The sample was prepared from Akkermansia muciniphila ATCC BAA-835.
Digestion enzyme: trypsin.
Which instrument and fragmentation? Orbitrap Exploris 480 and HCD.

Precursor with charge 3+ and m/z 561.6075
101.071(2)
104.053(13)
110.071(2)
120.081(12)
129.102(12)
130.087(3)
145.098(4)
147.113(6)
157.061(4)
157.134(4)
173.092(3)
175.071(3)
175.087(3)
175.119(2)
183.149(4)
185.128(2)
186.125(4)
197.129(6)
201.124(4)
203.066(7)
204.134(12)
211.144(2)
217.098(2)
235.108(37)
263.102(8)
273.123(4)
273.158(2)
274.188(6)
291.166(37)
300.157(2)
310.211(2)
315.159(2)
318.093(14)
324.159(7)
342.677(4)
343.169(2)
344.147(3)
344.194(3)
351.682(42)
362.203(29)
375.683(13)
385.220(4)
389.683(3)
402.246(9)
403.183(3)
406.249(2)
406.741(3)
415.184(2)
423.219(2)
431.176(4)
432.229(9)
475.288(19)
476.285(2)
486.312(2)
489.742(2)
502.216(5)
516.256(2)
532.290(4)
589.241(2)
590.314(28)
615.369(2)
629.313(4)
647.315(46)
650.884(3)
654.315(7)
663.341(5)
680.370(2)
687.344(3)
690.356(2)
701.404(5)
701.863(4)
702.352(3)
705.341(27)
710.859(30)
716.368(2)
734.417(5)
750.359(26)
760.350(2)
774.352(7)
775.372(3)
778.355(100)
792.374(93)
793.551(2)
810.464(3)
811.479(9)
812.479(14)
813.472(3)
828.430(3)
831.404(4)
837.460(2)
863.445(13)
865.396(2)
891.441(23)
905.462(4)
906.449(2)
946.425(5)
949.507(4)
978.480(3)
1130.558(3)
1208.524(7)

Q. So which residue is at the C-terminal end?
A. The residue is lysine (K).

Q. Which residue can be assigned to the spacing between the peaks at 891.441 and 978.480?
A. Peak-to-peak difference 87.039; matches serine (S), residue mass 87.032.

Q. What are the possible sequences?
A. DFIRDMISDDLASGK - 0.99

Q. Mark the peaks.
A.
* 147.113 = y1+
* 204.134 = y2+
* 291.166 = y3+
* 362.203 = y4+
* 475.288 = y5+
* 590.314 = y6+
* 705.341 = y7+
* 792.374 = y8+
* 905.462 = y9+
* 654.315 = y12++
* 710.859 = y13++
* 263.102 = b2+
* 532.290 = b4+
* 647.315 = b5+
* 324.159 = b5++
* 778.355 = b6+
* 389.683 = b6++
* 891.441 = b7+
* 978.480 = b8+
* 489.742 = b8++
* 1208.524 = b10+
* 129.102 = y1-H2O+
* 130.087 = y1-NH3+
* 186.125 = y2-H2O+
* 273.158 = y3-H2O+
* 344.194 = y4-H2O+
* 173.092 = y4-NH3++
* 702.352 = y13-NH3++
* 315.159 = b5-H2O++
* 760.350 = b6-H2O+
* 235.108 = a2+
* 750.359 = a6+
* 863.445 = a7+
* 157.134 = internal LA-CO
* 175.071 = internal SD-CO
* 185.128 = internal LA
* 201.124 = internal IS
* 203.066 = internal SD
* 300.157 = internal DLA
* 318.093 = internal SDD
* 344.147 = internal DDL
* 385.220 = internal IRD
* 415.184 = internal DDLA
* 431.176 = internal ISDD
* 104.053 = immonium M
* 120.081 = immonium F

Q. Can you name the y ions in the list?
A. y1, y2, y3, y4, y5, y6, y7, y8, y9, y12 and y13.

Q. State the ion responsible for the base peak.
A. m/z 778.355 is labelled b6+, which refers to the first 6 residues (DFIRDM), charge 1+.

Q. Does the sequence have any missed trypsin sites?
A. The chain stayed uncut after R4, which makes 1.